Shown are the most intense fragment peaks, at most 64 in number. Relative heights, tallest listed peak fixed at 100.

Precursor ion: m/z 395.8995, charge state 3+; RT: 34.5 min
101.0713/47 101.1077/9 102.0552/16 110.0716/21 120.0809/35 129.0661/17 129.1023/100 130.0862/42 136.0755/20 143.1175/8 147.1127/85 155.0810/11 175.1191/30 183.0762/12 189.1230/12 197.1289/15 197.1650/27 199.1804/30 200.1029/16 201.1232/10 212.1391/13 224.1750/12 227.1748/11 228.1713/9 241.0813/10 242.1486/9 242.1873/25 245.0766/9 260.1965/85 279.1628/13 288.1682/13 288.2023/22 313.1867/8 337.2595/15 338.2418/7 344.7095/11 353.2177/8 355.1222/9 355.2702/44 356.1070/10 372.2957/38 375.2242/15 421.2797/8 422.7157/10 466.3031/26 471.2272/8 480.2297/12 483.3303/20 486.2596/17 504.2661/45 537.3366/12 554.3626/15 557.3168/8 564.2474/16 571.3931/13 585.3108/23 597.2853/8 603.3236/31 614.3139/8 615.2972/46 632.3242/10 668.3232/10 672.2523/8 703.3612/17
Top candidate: KLLQAQEDIK
How sure: 0.99
Theoretical neutral mass: 1184.6765 Da | Error: +0.2 ppm | Bonds covered: 8 of 9 | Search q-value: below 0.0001 | Neutral mass: 1184.677 Da
Identified fragments:
m/z 101.0713: imm. Q
m/z 101.1077: a(1)
m/z 102.0552: imm. E
m/z 129.1023: y(1)-H2O
m/z 130.0862: y(1)-NH3
m/z 147.1127: y(1)
m/z 199.1804: internal-LL-CO
m/z 200.1029: internal-QA
m/z 224.1750: b(2)-H2O
m/z 227.1748: internal-LL
m/z 242.1486: internal-LQ
m/z 242.1873: b(2)
m/z 245.0766: internal-ED
m/z 260.1965: y(2)
m/z 313.1867: internal-LQA
m/z 337.2595: b(3)-H2O
m/z 338.2418: b(3)-NH3
m/z 355.2702: b(3)
m/z 375.2242: y(3)
m/z 466.3031: b(4)-NH3
m/z 483.3303: b(4)
m/z 486.2596: y(4)-H2O
m/z 504.2661: y(4)
m/z 537.3366: b(5)-NH3
m/z 554.3626: b(5)
m/z 614.3139: y(5)-H2O
m/z 615.2972: y(5)-NH3
m/z 632.3242: y(5)
m/z 703.3612: y(6)

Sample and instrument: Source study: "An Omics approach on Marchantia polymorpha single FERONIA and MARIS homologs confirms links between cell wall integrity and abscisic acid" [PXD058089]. In terms of species, the sample is from Marchantia polymorpha. Thalli with rhizoids ground, urea/DTT extraction, chloroform-methanol precipitation, trypsin digest; pooled library SCX StageTip fractionation; EASY-nLC 1200 C18 nanoLC, Q Exactive Plus, data-dependent Top15 HCD. The sample: run type: fraction series; material: thallus with rhizoids; pooled conditions: Tak-1, Tak-2, Mpfer-1, Mpmri-1; extract: strong cation exchange fractionation; fraction: SCX fraction 8. Digestion: trypsin. Measured on Q Exactive Plus (HCD).